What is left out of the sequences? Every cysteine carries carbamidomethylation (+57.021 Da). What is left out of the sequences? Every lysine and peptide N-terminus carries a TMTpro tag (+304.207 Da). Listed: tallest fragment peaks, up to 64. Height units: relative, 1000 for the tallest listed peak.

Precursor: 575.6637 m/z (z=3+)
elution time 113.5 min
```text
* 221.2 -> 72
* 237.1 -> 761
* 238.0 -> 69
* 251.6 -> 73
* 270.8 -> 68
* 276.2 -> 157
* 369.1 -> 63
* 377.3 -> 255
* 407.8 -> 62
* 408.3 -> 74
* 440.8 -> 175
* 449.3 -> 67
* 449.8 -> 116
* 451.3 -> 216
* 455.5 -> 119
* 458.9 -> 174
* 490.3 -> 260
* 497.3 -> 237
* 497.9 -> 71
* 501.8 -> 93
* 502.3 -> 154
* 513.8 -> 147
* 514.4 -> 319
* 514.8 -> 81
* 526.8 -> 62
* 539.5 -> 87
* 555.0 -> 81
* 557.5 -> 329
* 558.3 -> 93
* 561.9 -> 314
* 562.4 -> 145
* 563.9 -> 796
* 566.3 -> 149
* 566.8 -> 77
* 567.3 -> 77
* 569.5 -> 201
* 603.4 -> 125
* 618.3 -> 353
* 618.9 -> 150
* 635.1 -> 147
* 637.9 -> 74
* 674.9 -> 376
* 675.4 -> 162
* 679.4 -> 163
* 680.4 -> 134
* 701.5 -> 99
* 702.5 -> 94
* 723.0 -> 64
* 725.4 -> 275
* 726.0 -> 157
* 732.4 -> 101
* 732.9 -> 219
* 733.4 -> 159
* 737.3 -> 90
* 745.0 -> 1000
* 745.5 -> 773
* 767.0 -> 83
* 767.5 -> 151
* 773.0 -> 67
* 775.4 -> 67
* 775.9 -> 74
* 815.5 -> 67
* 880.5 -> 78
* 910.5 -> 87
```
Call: FIDSLLEIDSIR
Match confidence: 0.90
Monoisotopic mass: 1723.9681 Da; Error: +0.7 ppm; Protein's organism: Streptomyces formicae; Measured neutral mass: 1723.969 Da
Annotation: y4 = 490.3; b6^2+ = 497.3; b7^2+ = 561.9; y5 = 603.4; b8^2+ = 618.3; y6 = 732.4; b4 = 767.5; b11^2+ = 775.9; b5 = 880.5

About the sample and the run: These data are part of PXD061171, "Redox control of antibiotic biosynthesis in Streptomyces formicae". The sample under study is from Streptomyces formicae. The study examines how the formicamycin biosynthetic gene cluster in Streptomyces formicae is regulated by its pathway-specific regulators, including the redox-sensitive MarR-family repressor ForJ. Whole-cell proteomics compared wild type with a forJ deletion mutant grown on solid medium, using TMT16plex multiplexing with high-pH reversed-phase fractionation. Recorded for this sample: material: whole-cell biomass; medium: SFM agar; time: 5 days growth. Digested with trypsin. Measured on Orbitrap Eclipse (CID). MS2 resolution: low (0.5 m/z tolerance).